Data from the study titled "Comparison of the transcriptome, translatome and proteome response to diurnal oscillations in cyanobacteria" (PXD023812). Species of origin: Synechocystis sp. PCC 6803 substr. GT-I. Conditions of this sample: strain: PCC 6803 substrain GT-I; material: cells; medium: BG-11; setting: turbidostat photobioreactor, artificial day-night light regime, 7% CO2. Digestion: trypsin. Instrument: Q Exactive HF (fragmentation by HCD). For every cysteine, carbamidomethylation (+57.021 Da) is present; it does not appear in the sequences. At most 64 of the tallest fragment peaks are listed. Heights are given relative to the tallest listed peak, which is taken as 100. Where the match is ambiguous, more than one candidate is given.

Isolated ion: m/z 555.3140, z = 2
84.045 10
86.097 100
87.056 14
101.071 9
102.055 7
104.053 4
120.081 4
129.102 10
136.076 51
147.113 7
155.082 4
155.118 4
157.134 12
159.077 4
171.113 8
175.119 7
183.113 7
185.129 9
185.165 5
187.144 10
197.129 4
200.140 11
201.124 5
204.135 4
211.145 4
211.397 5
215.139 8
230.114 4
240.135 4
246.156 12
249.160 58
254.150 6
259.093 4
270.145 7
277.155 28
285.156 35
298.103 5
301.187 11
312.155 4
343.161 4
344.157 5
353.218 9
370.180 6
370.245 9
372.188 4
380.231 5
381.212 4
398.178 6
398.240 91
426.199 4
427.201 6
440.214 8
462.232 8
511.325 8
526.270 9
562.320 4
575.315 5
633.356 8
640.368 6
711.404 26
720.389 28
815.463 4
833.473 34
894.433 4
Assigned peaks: 147.113 = y1, 562.320 = y5, 633.356 = y6, 720.389 = y7, 833.473 = y8, 277.155 = b2, 129.102 = y1-H2O, 815.463 = y8-H2O, 249.160 = a2, 84.045 = imm. Q-NH3, 86.097 = imm. L/I, 101.071 = imm. Q, 136.076 = imm. Y
Shortlist:
1. YLLSASQSLK 99%
Calculated mass: 1108.6128 Da
Precursor mass error: +0.6 ppm
Protein's organism: Synechocystis sp.
Observed mass: 1108.613 Da
Residues whose order the peaks leave open: Y1-L2, S6-L9